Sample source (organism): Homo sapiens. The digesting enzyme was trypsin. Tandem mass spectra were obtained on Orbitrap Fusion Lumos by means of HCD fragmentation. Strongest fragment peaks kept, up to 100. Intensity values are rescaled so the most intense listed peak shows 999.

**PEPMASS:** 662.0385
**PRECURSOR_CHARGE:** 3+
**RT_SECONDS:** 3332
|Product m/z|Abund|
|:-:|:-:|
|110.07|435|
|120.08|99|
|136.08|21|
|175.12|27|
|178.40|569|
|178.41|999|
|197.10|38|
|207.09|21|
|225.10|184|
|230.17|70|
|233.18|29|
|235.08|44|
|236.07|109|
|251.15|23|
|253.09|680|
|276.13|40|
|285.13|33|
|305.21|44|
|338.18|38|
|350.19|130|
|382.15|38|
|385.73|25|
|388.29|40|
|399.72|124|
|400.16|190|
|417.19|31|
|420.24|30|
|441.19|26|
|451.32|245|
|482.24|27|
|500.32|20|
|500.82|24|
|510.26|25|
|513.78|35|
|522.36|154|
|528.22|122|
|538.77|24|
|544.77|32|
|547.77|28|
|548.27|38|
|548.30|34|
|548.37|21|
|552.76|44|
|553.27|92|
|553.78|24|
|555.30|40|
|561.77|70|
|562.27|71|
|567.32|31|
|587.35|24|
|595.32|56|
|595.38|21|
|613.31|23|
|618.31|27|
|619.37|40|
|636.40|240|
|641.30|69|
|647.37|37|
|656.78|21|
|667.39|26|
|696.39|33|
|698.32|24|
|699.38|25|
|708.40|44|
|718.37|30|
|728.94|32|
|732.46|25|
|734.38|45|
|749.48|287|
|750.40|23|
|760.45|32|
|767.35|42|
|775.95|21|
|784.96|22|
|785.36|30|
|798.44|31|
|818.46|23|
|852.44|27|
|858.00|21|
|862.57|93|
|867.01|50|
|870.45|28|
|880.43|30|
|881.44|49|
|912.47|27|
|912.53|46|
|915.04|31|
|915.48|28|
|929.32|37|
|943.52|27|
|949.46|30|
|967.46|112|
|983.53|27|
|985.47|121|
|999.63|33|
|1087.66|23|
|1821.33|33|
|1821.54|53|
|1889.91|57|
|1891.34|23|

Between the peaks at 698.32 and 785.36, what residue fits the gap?
The two peaks differ by 87.04; this matches serine (S), residue mass 87.03.

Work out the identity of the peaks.
253.09 [b2], 110.07 [immonium H], 749.48 [y4], 451.32 [y1], 636.40 [y3], 400.16 [b3], 225.10 [a2], 522.36 [y2], 528.22 [b4], 985.47 [b9], 967.46 [b9-H2O], 120.08 [immonium F], 862.57 [y5], 562.27 [b10++ isotope], 561.77 [b10++], 641.30 [b5], 552.76 [b10-H2O++], 235.08 [b2-H2O], 305.21 [intact tag], 767.35 [b7-H2O], 276.13 [internal FQ], 619.37 [y3-NH3], 338.18 [internal LSH], 382.15 [b3-H2O], 285.13 [internal HF], 999.63 [y6], 728.94 [y11++], 785.36 [b7], 880.43 [b8-H2O], 618.31 [b11++], 732.46 [y4-NH3], 500.82 [y6++ isotope], 698.32 [b6], 613.31 [a5], 251.15 [internal HL], 858.00 [y13-NH3++], 500.32 [y6++]

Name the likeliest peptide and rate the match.
DHFQLGSLSHLLNAK(tmtpro) (prob. 0.99)

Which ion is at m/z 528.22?
m/z 528.22: b4, the first 4 residues (DHFQ), charge 1+.

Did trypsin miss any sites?
None present.

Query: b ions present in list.
b2, b3, b4, b5, b6, b7, b9, b10 and b11.

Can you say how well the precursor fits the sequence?
Calculated m/z 662.0360 implies an error of +3.7 ppm.